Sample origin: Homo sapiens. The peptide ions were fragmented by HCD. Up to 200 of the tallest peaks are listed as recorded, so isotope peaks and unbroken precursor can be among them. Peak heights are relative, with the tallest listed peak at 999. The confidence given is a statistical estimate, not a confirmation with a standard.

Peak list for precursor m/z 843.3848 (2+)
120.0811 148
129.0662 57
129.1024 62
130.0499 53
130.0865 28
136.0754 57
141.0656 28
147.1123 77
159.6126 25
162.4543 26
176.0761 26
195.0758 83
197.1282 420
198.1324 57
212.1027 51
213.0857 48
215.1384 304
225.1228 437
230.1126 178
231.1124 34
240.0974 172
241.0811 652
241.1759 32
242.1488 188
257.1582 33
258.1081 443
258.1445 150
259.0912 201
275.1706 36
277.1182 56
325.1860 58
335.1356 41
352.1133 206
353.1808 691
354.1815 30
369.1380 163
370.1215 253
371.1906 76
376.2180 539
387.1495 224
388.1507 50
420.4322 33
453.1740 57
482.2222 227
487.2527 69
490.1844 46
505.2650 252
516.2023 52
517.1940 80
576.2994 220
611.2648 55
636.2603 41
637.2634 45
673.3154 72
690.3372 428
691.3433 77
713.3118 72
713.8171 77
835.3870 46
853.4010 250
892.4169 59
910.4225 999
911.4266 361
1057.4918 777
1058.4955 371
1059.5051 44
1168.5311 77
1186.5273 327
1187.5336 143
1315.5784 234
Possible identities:
* ELQEEFGYNAETQK, very likely
* EQLEEFGYNAETQK, long shot
PTMs: none
Calculated mass: 1684.7580 Da
Matched intensity: 85%
Cleavages seen: 11 of 13
Protein: Arfaptin-2 (ARFIP2, P53365)
Order taken from the database: E1-Q3
Peak assignments under the best match: 147.11 -> y1, 275.17 -> y2, 376.22 -> y3, 505.27 -> y4, 576.30 -> y5, 690.34 -> y6, 853.40 -> y7, 910.42 -> y8, 1057.49 -> y9, 1186.53 -> y10, 1315.58 -> y11, 371.19 -> b3, 129.10 -> y1-H2O, 130.09 -> y1-NH3, 257.16 -> y2-H2O, 258.14 -> y2-NH3, 487.25 -> y4-H2O, 673.32 -> y6-NH3, 835.39 -> y7-H2O, 892.42 -> y8-H2O, 1168.53 -> y10-H2O, 713.31 -> y12-H2O^2, 225.12 -> b2-H2O, 353.18 -> b3-H2O, 482.22 -> b4-H2O, 611.26 -> b5-H2O, 215.14 -> a2, 212.10 -> internal TQ-H2O, 230.11 -> internal TQ, 240.10 -> internal QE-H2O, 241.08 -> internal EE-H2O, 242.15 -> internal LQ, 258.11 -> internal QE, 259.09 -> internal EE, 277.12 -> internal EF, 335.14 -> internal GYN, 369.14 -> internal QEE-H2O, 387.15 -> internal QEE, 120.08 -> immonium F, 136.08 -> immonium Y, 354.18 -> b3-H2O M+1, 388.15 -> internal QEE M+1, 691.34 -> y6 M+1, 713.82 -> y12-H2O^2 M+1, 911.43 -> y8 M+1, 1058.50 -> y9 M+1, 1059.51 -> y9 M+2, 1187.53 -> y10 M+1